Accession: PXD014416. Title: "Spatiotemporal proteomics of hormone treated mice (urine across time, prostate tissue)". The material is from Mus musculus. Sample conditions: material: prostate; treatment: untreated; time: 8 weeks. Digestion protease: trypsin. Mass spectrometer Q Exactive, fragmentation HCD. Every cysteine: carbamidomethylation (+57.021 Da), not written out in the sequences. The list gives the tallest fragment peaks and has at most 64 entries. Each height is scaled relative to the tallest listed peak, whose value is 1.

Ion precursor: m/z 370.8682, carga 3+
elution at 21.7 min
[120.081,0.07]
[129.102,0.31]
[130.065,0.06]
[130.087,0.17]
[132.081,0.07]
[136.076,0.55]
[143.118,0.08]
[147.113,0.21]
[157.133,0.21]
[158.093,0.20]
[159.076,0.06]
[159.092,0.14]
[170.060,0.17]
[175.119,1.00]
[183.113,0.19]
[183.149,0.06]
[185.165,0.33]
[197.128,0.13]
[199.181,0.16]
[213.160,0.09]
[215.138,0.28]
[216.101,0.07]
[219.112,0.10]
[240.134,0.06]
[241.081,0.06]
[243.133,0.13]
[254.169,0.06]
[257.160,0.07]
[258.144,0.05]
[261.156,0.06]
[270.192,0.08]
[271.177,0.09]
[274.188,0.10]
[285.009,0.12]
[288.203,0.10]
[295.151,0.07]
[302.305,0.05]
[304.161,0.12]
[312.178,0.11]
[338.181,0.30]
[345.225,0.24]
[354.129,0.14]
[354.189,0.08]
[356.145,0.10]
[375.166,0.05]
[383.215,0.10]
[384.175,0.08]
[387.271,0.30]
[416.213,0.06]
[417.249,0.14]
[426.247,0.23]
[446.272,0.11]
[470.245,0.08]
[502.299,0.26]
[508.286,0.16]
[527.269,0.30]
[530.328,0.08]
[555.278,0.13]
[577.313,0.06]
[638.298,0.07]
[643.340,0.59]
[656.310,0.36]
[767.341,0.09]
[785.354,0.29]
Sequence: VLLEEGSAHR
Confidence: 99%
Modifications: none; Molecular formula: C47H79N15O16; Calculated mass: 1109.5829 Da; Precursor mass error: -0.1 ppm; Backbone bonds with an ion: 8 of 9; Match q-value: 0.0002
Interpreted peaks: 158.093 -> y1-NH3, 175.119 -> y1, 185.165 -> a2, 213.160 -> b2, 295.151 -> y2-NH3, 312.178 -> y2, 383.215 -> y3, 384.175 -> y7-H2O^2+, 470.245 -> y4, 527.269 -> y5, 638.298 -> y6-H2O, 656.310 -> y6, 767.341 -> y7-H2O, 785.354 -> y7